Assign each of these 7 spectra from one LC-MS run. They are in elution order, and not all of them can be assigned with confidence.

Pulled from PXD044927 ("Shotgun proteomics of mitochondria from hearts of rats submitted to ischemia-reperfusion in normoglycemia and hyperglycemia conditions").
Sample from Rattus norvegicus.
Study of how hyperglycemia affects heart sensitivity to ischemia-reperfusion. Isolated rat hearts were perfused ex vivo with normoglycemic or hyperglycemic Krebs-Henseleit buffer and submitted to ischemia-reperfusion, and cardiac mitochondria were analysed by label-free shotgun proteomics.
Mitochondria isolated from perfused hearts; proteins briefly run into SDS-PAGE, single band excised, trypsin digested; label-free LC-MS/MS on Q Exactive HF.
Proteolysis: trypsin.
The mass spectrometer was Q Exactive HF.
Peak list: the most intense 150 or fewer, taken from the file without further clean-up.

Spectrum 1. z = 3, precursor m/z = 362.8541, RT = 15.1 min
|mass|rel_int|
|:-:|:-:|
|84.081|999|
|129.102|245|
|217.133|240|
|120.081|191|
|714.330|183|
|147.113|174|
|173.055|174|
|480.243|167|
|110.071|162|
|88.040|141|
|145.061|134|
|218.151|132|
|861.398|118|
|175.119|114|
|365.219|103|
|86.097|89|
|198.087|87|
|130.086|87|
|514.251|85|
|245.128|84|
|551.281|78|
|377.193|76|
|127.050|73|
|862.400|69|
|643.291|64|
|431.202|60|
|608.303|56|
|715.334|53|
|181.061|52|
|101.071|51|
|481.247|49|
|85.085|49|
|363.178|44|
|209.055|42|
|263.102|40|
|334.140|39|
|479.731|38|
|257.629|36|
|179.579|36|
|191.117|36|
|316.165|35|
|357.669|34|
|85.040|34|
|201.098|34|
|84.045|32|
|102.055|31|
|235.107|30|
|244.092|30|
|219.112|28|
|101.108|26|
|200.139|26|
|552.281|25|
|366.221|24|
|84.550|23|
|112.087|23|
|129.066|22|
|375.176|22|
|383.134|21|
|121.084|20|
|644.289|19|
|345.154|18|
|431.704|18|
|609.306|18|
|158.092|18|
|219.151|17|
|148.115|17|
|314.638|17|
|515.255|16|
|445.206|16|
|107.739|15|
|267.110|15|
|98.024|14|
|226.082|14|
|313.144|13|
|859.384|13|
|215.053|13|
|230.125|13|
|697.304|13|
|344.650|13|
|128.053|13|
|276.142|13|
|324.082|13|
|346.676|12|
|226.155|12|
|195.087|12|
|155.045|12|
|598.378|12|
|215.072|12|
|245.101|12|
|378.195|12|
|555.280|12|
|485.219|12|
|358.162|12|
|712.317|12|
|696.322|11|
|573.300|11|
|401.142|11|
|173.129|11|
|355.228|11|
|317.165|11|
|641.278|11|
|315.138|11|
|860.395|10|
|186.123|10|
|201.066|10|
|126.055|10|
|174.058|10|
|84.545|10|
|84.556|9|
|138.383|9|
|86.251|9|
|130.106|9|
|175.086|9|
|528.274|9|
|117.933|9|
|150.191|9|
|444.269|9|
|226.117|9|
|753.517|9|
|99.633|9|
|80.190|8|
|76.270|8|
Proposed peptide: KPFAEHW(+15.99)R
Probability correct: 75%
Other contenders: none of these (25%)
Interpreted peaks: 84.081 K-NH3 immonium, 120.081 F immonium, 714.330 y5, 110.071 H immonium, 861.398 y6, 175.119 y1, 514.251 y3, 377.193 y2, 862.400 y6 M+1, 643.291 y4, 431.202 y6++, 715.334 y5 M+1, 479.731 y7++, 257.629 y3++, 316.165 int PFA, 357.669 y5++, 84.045 E-H2O immonium, 102.055 E immonium, 101.108 a1, 112.087 R-NH3 immonium, 121.084 F immonium M+1, 644.289 y4 M+1, 431.704 y6++ M+1, 158.092 y1-NH3, 515.255 y3 M+1, 445.206 int PFAE, 313.144 y4-H2O++, 697.304 y5-NH3, 346.676 b6-H2O++, 226.155 b2, 378.195 y2 M+1, 696.322 y5-H2O, 573.300 b5, 317.165 int PFA M+1

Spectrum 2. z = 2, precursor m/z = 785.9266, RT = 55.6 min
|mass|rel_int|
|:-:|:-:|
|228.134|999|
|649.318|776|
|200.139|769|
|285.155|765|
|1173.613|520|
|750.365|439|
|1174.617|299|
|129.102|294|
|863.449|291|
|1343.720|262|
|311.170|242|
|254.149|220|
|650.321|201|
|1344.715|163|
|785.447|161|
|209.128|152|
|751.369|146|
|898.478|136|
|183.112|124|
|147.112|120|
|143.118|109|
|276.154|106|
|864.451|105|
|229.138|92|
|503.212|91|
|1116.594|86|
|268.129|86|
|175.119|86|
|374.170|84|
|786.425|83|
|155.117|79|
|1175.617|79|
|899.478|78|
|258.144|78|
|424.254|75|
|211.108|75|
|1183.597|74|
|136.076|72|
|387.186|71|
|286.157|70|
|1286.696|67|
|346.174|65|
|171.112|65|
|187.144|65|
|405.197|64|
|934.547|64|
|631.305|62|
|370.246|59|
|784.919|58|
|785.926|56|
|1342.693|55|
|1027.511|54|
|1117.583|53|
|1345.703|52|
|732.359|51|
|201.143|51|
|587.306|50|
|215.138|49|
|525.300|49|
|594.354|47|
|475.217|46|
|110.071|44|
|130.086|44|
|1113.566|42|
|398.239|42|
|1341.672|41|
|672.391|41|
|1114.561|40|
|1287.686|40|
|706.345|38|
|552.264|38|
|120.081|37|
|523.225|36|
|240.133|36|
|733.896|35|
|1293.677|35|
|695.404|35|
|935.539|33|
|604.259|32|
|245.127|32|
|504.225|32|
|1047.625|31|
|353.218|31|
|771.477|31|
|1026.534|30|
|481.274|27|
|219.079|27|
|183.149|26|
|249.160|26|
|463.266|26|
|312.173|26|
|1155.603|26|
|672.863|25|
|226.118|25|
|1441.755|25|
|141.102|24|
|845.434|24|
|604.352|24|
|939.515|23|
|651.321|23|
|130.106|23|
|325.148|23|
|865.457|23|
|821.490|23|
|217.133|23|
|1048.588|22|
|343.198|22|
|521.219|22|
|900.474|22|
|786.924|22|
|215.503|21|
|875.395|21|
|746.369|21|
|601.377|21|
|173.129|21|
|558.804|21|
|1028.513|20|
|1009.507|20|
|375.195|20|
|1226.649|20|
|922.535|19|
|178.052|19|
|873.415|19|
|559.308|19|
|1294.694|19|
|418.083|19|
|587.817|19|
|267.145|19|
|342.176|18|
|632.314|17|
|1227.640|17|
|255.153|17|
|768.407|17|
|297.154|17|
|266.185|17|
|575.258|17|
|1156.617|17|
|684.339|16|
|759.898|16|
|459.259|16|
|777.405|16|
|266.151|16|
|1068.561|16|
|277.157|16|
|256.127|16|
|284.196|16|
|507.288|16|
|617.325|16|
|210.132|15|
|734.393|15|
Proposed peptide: KVDLSQPLIATC(+125.05)R isolated at M+2
Probability correct: 85%
Other contenders: none of these (15%)
Interpreted peaks: 898.478 y7, 175.119 y1, 899.478 y7 M+1, 784.919 prec++, 525.300 b5-H2O, 1113.566 y9, 1341.672 y11, 1114.561 y9 M+1, 504.225 y3, 1047.625 b10-H2O, 1026.534 y8, 1048.588 b10-NH3, 343.198 b3, 900.474 y7 M+2, 1009.507 y8-NH3, 1226.649 y10, 575.258 y4

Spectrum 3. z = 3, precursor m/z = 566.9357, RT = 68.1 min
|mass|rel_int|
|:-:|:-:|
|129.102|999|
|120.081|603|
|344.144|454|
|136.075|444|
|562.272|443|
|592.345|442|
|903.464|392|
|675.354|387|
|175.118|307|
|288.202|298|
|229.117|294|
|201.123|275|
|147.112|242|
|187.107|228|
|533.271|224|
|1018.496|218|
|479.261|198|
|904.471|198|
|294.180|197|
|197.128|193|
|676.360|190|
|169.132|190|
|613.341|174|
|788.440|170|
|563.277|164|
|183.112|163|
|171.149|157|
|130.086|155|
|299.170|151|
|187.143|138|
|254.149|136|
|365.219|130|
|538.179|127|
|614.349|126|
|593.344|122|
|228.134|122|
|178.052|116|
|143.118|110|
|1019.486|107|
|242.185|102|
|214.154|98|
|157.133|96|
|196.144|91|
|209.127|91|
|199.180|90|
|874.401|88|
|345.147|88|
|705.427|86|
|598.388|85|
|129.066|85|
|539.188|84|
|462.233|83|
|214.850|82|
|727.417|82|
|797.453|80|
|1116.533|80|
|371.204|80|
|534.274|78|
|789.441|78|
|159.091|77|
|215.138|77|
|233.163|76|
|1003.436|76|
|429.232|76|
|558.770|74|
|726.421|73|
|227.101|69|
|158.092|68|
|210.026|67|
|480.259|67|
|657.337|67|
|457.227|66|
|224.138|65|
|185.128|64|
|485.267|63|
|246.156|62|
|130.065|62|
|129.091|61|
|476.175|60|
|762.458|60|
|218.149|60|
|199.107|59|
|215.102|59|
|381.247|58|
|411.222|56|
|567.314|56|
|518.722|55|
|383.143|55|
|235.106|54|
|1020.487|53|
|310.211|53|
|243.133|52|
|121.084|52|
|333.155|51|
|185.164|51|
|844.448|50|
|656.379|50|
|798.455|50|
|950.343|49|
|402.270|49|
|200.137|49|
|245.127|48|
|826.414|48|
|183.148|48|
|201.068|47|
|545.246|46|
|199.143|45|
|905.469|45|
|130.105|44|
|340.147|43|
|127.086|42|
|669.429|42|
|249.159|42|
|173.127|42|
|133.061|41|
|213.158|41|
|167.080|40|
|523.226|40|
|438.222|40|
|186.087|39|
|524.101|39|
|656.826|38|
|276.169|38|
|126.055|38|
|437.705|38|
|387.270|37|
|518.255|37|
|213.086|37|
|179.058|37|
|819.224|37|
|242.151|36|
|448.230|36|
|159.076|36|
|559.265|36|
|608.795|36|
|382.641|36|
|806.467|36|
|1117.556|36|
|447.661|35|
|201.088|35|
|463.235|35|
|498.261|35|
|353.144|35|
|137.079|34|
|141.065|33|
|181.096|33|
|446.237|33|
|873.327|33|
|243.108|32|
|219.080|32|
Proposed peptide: LKGADPEETILNAFK and an iron(III) ion in place of three protons (+52.911 Da), position not fixed by the fragments
Probability correct: 90%
Interpreted peaks: 129.102 y1-H2O, 120.081 F immonium, 592.345 y5, 147.112 y1, 479.261 y4, 294.180 y2, 183.112 y3++, 130.086 y1-NH3, 365.219 y3, 538.179 b5, 593.344 y5 M+1, 242.185 b2, 705.427 y6, 462.233 y4-NH3, 121.084 F immonium M+1, 130.105 y1-H2O M+1, 276.169 y2-H2O, 382.641 b7++, 806.467 y7, 463.235 y4-NH3 M+1

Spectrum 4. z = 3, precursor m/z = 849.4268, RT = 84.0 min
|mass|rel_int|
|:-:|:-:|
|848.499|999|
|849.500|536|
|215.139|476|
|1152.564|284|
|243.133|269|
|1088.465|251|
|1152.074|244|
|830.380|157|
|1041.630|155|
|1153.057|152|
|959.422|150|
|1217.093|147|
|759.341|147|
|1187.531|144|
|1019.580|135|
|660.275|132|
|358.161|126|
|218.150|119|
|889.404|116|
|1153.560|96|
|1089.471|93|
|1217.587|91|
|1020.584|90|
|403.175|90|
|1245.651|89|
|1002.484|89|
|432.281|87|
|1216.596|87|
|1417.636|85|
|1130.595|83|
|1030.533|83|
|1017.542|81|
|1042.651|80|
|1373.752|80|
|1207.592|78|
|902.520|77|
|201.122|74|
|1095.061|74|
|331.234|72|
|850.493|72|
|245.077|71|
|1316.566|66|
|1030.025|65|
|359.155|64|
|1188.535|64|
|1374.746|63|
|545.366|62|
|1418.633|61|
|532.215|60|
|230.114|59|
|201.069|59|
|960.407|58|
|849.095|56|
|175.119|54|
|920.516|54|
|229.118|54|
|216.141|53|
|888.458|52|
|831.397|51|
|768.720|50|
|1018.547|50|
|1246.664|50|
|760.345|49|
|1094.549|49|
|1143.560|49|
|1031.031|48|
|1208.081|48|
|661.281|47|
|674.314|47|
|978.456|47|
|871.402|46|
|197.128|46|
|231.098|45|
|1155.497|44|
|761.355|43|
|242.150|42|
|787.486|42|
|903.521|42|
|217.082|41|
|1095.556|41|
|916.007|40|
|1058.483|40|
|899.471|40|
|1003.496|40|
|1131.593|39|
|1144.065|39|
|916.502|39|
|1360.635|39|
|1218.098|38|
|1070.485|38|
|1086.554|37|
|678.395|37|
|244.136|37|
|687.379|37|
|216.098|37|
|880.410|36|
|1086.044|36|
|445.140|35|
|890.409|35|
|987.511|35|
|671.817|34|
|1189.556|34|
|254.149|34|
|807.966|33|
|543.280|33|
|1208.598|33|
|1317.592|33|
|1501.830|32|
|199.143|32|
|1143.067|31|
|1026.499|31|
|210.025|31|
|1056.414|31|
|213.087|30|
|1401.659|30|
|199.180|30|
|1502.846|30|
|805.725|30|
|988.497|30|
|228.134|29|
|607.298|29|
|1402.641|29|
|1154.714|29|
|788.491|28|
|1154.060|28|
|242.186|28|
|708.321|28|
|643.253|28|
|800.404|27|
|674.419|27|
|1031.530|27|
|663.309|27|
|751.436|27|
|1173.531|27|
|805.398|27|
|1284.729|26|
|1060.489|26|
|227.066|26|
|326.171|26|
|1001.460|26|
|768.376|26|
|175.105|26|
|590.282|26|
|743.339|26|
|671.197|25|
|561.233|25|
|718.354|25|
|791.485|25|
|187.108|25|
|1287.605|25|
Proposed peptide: LEDEC(+125.05)SELKKDIDDLELTLAK isolated at M+1
Probability correct: 99%
Interpreted peaks: 215.139 a2, 243.133 b2, 1152.074 y19++, 1217.093 y20++ M+1, 358.161 b3, 218.150 y2, 1217.587 y20++ M+2, 1245.651 y11, 432.281 y4, 1216.596 y20++, 1030.533 y17++ M+1, 1017.542 y9, 1373.752 y12, 1207.592 y20-H2O++, 902.520 y8, 201.122 y2-NH3, 331.234 y3, 1030.025 y17++, 1374.746 y12 M+1, 545.366 y5, 849.095 prec+++, 216.141 a2 M+1, 1018.547 y9 M+1, 1246.664 y11 M+1, 1094.549 y18++, 1143.560 y19-NH3++, 1031.031 y17++ M+2, 1155.497 b9-NH3, 787.486 y7, 903.521 y8 M+1, 916.007 y16++, 1144.065 y19-NH3++ M+1, 916.502 y16++ M+1, 1218.098 y20++ M+3, 1086.554 y18-NH3++ M+1, 244.136 b2 M+1, 687.379 y12++, 1086.044 y18-NH3++, 445.140 int EC(+125.05)S, 807.966 y14++, 1501.830 y13, 1143.067 y19-H2O++, 788.491 y7 M+1, 708.321 b11++, 674.419 y6, 1031.530 y17++ M+3, 751.436 y13++

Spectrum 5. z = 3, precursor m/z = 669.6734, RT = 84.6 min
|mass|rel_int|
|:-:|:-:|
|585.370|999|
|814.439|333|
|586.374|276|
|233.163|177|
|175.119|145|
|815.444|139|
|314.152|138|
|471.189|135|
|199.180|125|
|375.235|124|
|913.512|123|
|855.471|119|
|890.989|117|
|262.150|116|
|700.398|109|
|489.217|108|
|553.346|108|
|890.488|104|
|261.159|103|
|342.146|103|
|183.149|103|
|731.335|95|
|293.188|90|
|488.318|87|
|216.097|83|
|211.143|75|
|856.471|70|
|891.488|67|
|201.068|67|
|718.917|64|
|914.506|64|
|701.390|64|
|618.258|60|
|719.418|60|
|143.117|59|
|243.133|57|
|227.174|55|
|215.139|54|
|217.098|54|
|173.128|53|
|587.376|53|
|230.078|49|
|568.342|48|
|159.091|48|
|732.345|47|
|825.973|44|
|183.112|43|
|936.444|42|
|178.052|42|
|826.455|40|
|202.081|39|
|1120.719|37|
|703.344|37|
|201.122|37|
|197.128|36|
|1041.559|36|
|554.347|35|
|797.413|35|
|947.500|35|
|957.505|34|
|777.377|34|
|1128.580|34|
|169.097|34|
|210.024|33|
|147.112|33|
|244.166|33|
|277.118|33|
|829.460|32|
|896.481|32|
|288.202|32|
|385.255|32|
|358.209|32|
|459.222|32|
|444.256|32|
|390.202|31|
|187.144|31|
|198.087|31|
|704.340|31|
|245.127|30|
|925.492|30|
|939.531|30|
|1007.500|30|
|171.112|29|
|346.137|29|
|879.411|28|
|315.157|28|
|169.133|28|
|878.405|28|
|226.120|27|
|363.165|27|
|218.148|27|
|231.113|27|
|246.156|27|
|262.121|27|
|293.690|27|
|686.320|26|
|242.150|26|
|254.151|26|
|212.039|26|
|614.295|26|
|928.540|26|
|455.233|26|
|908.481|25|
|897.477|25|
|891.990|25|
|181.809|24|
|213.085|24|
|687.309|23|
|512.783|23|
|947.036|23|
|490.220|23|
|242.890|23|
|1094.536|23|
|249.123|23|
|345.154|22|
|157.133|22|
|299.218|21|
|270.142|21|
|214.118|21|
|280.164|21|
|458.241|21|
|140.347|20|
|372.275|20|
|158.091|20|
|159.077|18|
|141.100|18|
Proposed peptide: FLC(+125.05)LEFSQVNDPLISR isolated at M+1
Probability correct: 99%
Interpreted peaks: 585.370 y5, 814.439 y7, 586.374 y5 M+1, 233.163 a2, 175.119 y1, 815.444 y7 M+1, 314.152 int LC(+125.05)-CO, 471.189 int C(+125.05)LE, 199.180 int LI-CO, 375.235 y3, 913.512 y8, 262.150 y2, 700.398 y6, 489.217 b3, 261.159 b2, 342.146 int LC(+125.05), 183.149 int PL-CO, 731.335 b5, 293.188 y5++, 488.318 y4, 216.097 int SQ, 211.143 int PL, 618.258 int C(+125.05)LEF, 243.133 int LE, 227.174 int LI, 215.139 int LE-CO, 173.128 int IS-CO, 587.376 y5 M+2, 230.078 int ND, 568.342 y5-NH3, 183.112 int IS-H2O, 202.081 int ND-CO, 703.344 a5, 201.122 int IS, 1041.559 y9, 797.413 y7-NH3, 277.118 int EF, 896.481 y8-NH3, 358.209 y3-NH3, 390.202 int LEF, 198.087 int SQ-H2O, 704.340 a5 M+1, 245.127 y2-NH3, 879.411 b6 M+1, 315.157 int LC(+125.05)-CO M+1, 878.405 b6, 363.165 int FSQ, 293.690 y5++ M+1, 455.233 int LC(+125.05)L, 897.477 y8-NH3 M+1, 213.085 int DP, 490.220 b3 M+1, 249.123 int EF-CO, 345.154 int FSQ-H2O, 214.118 int VN, 158.091 y1-NH3

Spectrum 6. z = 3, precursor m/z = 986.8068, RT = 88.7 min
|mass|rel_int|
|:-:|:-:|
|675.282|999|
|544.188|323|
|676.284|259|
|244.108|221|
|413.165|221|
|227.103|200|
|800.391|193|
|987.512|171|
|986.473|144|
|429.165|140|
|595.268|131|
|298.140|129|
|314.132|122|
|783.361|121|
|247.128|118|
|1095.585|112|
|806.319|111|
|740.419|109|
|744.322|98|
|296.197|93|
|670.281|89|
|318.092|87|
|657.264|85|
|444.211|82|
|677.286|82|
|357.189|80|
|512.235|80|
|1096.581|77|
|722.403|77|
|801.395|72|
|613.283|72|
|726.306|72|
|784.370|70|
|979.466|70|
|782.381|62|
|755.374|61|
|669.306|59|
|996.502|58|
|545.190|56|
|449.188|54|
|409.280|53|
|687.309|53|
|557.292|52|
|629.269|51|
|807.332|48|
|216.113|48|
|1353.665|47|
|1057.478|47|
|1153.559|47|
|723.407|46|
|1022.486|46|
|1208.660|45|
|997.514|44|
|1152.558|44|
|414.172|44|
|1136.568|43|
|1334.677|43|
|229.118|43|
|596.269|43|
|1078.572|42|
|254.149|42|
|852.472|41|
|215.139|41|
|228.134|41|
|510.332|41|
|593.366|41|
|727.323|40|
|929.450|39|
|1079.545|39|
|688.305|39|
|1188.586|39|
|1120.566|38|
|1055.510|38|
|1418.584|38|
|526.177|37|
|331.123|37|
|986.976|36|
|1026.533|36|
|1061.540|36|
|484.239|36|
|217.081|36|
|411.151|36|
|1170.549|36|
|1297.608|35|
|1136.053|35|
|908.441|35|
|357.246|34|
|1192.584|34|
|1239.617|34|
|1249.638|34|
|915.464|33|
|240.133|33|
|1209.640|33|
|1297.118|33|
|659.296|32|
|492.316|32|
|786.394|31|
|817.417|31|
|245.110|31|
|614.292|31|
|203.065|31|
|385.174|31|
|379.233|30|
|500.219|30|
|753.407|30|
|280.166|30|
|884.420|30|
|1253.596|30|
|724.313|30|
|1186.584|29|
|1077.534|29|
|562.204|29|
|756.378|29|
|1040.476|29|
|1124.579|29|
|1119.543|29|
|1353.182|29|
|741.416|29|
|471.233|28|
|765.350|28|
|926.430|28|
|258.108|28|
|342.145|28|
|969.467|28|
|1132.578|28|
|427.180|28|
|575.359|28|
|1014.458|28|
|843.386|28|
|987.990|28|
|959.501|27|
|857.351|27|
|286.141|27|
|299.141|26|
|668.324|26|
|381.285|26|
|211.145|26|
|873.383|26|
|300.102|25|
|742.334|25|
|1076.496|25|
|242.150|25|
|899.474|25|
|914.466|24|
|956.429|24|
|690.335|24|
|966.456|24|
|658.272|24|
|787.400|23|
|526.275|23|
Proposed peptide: GWISENIPVVITTEPAEDVTMPESDDL isolated at M+1
Probability correct: 90%
Interpreted peaks: 675.282 y6, 544.188 int PESDD, 676.284 y6 M+1, 244.108 b2, 413.165 int PAED, 800.391 b7, 986.473 prec+++, 298.140 int EPA, 314.132 int PES, 783.361 b7-NH3, 247.128 y2, 1095.585 b10, 806.319 y7, 296.197 int PVV, 670.281 b6-NH3, 318.092 int SDD, 657.264 y6-H2O, 677.286 y6 M+2, 357.189 b3, 512.235 int PAEDV, 1096.581 b10 M+1, 801.395 b7 M+1, 613.283 int PAEDVT, 784.370 b7-NH3 M+1, 979.466 b9-NH3, 782.381 b7-H2O, 669.306 b6-H2O, 996.502 b9, 545.190 int PESDD M+1, 449.188 y4, 409.280 int IPVV, 687.309 b6, 216.113 a2, 1208.660 b11, 414.172 int PAED M+1, 229.118 y2-H2O, 1078.572 b10-NH3, 1418.584 y13, 331.123 int SEN, 245.110 b2 M+1, 427.180 int EPAE, 299.141 int EPA M+1, 658.272 y6-H2O M+1

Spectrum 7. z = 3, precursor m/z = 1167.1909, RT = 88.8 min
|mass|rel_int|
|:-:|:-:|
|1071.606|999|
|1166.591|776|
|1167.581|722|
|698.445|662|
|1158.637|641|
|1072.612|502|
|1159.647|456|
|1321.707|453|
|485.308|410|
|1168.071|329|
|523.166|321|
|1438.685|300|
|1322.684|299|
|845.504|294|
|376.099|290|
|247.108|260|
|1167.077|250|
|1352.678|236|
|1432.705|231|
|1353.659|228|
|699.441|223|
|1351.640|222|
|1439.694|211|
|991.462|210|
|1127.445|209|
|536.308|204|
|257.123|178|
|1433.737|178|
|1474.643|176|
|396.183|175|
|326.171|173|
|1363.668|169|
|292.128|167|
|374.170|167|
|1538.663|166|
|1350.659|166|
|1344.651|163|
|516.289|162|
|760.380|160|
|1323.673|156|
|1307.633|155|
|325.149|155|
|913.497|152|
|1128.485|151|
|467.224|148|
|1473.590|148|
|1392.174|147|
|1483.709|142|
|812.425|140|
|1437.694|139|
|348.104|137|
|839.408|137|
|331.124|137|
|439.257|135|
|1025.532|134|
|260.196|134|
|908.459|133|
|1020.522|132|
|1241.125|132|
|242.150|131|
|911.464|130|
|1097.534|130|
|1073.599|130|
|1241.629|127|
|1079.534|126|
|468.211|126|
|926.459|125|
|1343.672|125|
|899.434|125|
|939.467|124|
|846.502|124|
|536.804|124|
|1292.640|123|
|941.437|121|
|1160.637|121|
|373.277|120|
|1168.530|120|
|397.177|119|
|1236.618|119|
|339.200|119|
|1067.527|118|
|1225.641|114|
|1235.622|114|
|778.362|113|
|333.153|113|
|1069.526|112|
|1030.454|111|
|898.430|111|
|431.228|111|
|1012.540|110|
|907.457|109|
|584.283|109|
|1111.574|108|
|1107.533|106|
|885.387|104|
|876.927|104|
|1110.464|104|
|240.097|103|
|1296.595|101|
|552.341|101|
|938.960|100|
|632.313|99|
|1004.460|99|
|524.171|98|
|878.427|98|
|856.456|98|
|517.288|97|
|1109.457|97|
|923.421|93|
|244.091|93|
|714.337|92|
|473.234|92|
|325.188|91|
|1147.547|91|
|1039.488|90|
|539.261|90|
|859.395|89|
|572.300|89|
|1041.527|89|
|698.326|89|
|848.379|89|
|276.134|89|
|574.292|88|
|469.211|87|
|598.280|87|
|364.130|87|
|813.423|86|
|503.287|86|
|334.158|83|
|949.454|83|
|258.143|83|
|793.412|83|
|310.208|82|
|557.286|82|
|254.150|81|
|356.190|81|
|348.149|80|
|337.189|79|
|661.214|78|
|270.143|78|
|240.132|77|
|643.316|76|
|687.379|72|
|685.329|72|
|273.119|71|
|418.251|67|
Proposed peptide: M(+15.99)C(+125.05)FSSPSFVSISNEC(+125.05)YQYSPEFPLDILK isolated at M+2
Probability correct: 45%
Other contenders: M(+15.99)C(+125.05)FSSPSFVSISN(+0.98)EC(+125.05)YQYSPEFPLDILK isolated at M+1 (40%); M(+15.99)C(+125.05)FSSPSFVSISNEC(+125.05)YQ(+0.98)YSPEFPLDILK isolated at M+1 (5%)
Interpreted peaks (first sequence): 1071.606 y9, 698.445 y6, 1158.637 y10, 1072.612 y9 M+1, 1159.647 y10 M+1, 1321.707 y11, 523.166 b3, 845.504 y7, 376.099 b2, 1127.445 b9, 536.308 y9++, 326.171 int PLD, 374.170 int PEF, 1392.174 y23-H2O++, 348.104 a2, 331.124 int SNE, 439.257 int PLDI, 260.196 y2, 846.502 y7 M+1, 373.277 y3, 431.228 int PSFV, 1110.464 b9-H2O M+1, 552.341 int PLDIL, 524.171 b3 M+1, 1109.457 b9-H2O